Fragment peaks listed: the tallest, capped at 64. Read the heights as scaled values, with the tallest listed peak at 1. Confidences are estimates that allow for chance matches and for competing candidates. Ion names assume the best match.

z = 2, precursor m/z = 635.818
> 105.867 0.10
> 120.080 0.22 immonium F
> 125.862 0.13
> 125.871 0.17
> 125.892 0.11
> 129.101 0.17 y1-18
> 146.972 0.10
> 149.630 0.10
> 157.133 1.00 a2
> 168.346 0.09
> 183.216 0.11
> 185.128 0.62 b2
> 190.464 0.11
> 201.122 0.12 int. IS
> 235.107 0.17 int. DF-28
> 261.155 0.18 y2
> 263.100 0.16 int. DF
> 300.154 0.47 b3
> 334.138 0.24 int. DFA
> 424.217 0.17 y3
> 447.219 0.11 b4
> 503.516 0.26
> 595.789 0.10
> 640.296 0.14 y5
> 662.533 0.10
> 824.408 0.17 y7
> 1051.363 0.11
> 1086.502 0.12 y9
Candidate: ALDFAISEYNK (confidence 0.99)
Modifications: none | Molecular formula: C58H87N13O19 | Intensity explained: 72% | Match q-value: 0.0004 | Species: Homo sapiens | Observed mass: 1269.621 Da | Residues whose order the peaks leave open: A1-L2, A5-I6, S7-E8, N10-K11

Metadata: Species listed for the study: Mycobacterium tuberculosis and Homo sapiens. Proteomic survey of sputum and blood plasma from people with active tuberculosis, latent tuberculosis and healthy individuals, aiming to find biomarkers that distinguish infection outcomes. Experimental condition: extract: FASP tryptic digest. Protein digestion was performed with trypsin. Instrument: Q Exactive, HCD.